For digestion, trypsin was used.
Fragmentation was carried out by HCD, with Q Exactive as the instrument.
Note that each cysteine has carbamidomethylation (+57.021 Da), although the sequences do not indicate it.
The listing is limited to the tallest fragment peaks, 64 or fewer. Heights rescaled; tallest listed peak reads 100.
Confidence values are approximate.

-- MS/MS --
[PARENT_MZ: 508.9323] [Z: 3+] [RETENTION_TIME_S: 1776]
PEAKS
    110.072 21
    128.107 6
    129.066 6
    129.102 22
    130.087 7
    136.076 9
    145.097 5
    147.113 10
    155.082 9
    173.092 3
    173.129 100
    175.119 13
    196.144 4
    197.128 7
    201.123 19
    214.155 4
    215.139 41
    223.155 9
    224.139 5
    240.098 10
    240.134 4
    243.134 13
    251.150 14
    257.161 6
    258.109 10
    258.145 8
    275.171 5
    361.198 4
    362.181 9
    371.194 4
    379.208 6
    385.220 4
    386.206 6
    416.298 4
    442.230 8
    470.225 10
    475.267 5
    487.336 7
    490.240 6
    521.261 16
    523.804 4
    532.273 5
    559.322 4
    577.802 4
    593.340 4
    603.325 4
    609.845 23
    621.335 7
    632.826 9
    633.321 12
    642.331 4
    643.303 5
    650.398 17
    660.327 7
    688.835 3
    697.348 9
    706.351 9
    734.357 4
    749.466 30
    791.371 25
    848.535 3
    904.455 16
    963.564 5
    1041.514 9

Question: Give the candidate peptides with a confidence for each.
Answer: LEQLHIMQEQQK (99%)

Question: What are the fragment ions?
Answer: 110.072: imm(H) | 129.102: y1-H2O+ | 130.087: y1-NH3+ | 147.113: y1+ | 215.139: a2+ | 243.134: b2+ | 257.161: y2-H2O+ | 258.145: y2-NH3+ | 275.171: y2+ | 371.194: b3+ | 379.208: int QLH | 385.220: y3-H2O+ | 386.206: y3-NH3+ | 521.261: y8++ | 532.273: y4+ | 577.802: y9++ | 593.340: a5+ | 603.325: b5-H2O+ | 621.335: b5+ | 632.826: y10-H2O++ | 633.321: y10-NH3++ | 643.303: y5-NH3+ | 660.327: y5+ | 697.348: y11-H2O++ | 706.351: y11++ | 791.371: y6+ | 904.455: y7+ | 1041.514: y8+

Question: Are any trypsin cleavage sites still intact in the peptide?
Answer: Zero.

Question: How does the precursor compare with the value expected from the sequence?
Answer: The error is -1.0 ppm, given a calculated m/z of 508.9328.

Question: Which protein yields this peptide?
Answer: SCY1-like protein 2 (SCYL2, Q6P3W7), residues 610 to 621.